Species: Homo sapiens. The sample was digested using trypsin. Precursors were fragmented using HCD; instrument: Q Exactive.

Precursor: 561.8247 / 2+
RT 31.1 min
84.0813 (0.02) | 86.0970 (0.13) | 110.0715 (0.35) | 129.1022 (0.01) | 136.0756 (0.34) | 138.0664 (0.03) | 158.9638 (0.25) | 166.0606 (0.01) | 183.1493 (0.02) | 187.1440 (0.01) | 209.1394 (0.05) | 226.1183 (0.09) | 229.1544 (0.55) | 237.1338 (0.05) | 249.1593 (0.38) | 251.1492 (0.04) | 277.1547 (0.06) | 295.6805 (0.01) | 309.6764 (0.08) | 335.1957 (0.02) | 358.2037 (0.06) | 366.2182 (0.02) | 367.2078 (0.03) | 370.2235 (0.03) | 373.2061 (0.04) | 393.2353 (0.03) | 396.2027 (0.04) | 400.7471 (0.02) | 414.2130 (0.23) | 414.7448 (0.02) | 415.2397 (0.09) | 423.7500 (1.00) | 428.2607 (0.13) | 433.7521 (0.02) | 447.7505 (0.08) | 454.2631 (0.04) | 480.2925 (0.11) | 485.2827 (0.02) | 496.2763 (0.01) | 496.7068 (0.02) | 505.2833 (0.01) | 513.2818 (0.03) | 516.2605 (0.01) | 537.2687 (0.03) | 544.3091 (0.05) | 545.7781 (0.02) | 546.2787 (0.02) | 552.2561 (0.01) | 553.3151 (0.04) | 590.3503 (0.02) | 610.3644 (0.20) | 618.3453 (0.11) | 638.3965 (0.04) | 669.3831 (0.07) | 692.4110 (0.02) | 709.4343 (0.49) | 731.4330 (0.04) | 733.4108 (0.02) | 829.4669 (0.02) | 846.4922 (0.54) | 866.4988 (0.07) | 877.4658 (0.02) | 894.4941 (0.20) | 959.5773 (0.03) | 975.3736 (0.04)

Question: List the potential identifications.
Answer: YLHVRPQPL (confidence 0.99)

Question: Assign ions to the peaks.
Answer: 229.15 = y2, 454.26 = y4, 610.36 = y5, 709.43 = y6, 846.49 = y7, 423.75 = y7^2+, 959.58 = y8, 480.29 = y8^2+, 277.15 = b2, 414.21 = b3, 513.28 = b4, 669.38 = b5, 335.20 = b5^2+, 894.49 = b7, 447.75 = b7^2+, 496.28 = b8^2+, 692.41 = y6-NH3, 829.47 = y7-NH3, 415.24 = y7-NH3^2+, 396.20 = b3-H2O, 877.47 = b7-NH3, 249.16 = a2, 485.28 = a4, 866.50 = a7, 553.32 = precursor-NH3^2+, 209.14 = int HV-CO, 226.12 = int PQ, 237.13 = int HV, 251.15 = int LH, 393.24 = int HVR, 86.10 = Imm-L/I, 110.07 = Imm-H, 136.08 = Imm-Y